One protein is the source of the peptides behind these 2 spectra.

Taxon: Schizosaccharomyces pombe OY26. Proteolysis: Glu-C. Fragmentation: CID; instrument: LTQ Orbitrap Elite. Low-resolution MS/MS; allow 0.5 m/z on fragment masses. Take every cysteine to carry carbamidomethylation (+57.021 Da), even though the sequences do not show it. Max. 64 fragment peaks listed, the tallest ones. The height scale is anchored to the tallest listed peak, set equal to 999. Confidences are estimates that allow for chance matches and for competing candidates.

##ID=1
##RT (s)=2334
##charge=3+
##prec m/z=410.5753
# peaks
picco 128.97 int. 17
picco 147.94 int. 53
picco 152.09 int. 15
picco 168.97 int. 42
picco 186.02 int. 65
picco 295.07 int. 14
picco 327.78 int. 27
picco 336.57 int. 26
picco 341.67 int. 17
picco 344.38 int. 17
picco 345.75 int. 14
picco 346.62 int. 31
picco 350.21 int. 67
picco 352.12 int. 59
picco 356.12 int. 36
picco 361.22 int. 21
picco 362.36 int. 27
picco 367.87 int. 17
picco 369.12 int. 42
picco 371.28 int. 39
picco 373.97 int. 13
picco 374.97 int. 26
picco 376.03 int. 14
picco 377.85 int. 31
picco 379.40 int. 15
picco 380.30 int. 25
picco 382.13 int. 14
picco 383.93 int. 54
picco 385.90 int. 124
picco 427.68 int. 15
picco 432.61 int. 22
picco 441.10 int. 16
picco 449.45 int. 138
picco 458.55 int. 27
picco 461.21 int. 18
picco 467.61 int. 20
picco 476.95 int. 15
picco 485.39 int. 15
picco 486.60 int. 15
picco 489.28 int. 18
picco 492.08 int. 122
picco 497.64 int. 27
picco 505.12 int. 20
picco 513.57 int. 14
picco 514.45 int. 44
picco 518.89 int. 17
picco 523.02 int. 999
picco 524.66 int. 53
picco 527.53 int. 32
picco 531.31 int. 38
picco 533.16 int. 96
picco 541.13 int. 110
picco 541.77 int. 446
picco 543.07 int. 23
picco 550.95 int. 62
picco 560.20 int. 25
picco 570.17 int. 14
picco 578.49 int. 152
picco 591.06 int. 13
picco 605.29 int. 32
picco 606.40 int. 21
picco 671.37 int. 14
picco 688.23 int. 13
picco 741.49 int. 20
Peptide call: GQFRPLVRKE
Chance of being right: 99%
Could also be: none close
Ion assignments: 147.94: y_1+, 531.31: y_4+, 741.49: y_6+, 371.28: y_6++, 449.45: y_7++, 523.02: y_8++, 186.02: b_2+, 350.21: b_6++, 541.77: b_9++, 168.97: b_2-NH3+, 385.90: y_9-H2O+++ or y_9-NH3+++, 533.16: b_9-H2O++ or b_9-NH3++

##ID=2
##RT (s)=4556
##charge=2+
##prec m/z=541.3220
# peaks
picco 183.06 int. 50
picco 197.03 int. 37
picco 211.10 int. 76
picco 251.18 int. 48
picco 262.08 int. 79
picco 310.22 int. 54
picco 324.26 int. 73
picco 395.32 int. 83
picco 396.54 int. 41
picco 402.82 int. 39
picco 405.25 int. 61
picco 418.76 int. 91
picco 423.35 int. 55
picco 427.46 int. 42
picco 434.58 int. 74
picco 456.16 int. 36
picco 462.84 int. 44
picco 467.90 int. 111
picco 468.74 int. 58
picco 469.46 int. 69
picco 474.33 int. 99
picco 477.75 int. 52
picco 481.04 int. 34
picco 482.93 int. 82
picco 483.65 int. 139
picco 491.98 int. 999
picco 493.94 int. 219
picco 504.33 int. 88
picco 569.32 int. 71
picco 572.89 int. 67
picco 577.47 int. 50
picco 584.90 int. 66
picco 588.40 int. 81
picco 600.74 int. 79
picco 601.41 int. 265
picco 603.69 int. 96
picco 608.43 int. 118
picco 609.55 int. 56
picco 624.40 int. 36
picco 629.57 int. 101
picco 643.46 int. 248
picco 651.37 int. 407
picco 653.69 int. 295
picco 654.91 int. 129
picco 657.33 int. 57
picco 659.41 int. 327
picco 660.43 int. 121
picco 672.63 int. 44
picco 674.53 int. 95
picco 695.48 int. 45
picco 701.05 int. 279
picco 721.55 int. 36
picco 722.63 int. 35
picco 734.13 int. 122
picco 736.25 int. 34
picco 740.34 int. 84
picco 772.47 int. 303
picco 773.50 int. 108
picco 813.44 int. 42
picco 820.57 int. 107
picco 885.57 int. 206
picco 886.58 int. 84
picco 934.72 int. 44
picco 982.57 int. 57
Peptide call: VPLLARGLNE
Chance of being right: 99%
Could also be: none close
Ion assignments: 262.08: y_2+, 588.40: y_5+, 659.41: y_6+, 772.47: y_7+, 885.57: y_8+, 982.57: y_9+, 491.98: y_9++, 197.03: b_2+, 310.22: b_3+, 423.35: b_4+, 820.57: b_8+, 934.72: b_9+, 467.90: b_9++, 482.93: y_9-H2O++, 405.25: b_4-H2O+, 395.32: a_4+, 660.43: y_6+ isotope, 773.50: y_7+ isotope, 886.58: y_8+ isotope

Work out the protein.
Elongation factor 3 (tef3, O94489).

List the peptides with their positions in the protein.
VPLLARGLNE (253-262), GQFRPLVRKE (872-881).

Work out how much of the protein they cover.
20 out of 1047 residues (2%).